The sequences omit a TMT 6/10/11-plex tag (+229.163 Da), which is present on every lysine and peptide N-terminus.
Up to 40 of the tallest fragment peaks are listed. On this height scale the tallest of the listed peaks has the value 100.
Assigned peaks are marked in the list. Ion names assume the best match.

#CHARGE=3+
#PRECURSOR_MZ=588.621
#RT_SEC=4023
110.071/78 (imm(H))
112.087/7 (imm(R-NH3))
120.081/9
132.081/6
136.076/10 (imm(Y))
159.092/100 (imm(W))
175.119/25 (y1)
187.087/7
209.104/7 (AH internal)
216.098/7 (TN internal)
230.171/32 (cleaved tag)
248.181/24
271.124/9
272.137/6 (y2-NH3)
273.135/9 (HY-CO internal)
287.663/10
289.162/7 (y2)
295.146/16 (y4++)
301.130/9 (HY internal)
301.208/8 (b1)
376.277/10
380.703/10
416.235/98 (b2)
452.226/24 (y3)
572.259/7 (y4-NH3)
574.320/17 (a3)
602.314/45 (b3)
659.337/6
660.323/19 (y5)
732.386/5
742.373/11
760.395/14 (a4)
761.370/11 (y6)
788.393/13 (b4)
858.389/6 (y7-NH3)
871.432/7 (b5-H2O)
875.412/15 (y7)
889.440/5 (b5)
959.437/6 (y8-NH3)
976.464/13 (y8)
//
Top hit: ADWWTNTAHYNR, probability 0.99
Mods: only the fixed ones; Formula: C77[13C]4H111N22[15N]O22; Explained intensity: 86%; Cleavages seen: 11 of 11; Protein match: Pre-mRNA-processing-splicing factor 8 (PRPF8, Q6P2Q9); Location: 747-758; Species: Homo sapiens; Measured neutral mass: 1762.841 Da; Order taken from the database: none

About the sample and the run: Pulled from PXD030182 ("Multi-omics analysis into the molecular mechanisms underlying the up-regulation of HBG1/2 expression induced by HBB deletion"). Organism(s): Homo sapiens. The sample: strain: HUDEP2; material: cells; mixed conditions: wild type and HBB knockout. Protein cleavage by trypsin. The peptide ions were fragmented by HCD; the mass spectrometer was LTQ Orbitrap.